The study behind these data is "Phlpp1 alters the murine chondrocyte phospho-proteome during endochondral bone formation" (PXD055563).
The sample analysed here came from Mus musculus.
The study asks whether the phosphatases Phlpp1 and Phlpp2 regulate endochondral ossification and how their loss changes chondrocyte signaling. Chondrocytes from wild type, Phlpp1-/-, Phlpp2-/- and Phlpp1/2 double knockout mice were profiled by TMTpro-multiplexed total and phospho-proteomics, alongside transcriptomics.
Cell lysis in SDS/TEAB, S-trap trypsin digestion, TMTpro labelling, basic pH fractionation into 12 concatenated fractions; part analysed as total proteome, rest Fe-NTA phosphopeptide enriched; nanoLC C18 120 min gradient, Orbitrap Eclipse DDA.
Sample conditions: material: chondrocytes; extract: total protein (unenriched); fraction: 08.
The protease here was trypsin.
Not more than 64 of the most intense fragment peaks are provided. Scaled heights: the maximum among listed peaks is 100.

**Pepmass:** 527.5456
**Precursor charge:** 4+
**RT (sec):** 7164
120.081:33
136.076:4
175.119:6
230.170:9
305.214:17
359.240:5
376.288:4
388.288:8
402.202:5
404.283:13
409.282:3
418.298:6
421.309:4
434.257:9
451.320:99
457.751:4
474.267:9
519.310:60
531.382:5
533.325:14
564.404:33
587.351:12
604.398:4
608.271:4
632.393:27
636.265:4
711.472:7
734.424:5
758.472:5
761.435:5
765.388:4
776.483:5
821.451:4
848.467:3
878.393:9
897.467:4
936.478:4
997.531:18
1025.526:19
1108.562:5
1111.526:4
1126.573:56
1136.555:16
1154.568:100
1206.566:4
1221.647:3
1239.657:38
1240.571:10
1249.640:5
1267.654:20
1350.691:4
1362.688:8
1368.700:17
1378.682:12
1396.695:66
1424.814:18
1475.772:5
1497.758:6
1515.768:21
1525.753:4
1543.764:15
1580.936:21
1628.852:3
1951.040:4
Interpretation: unassigned
Measured neutral mass: 2106.153 Da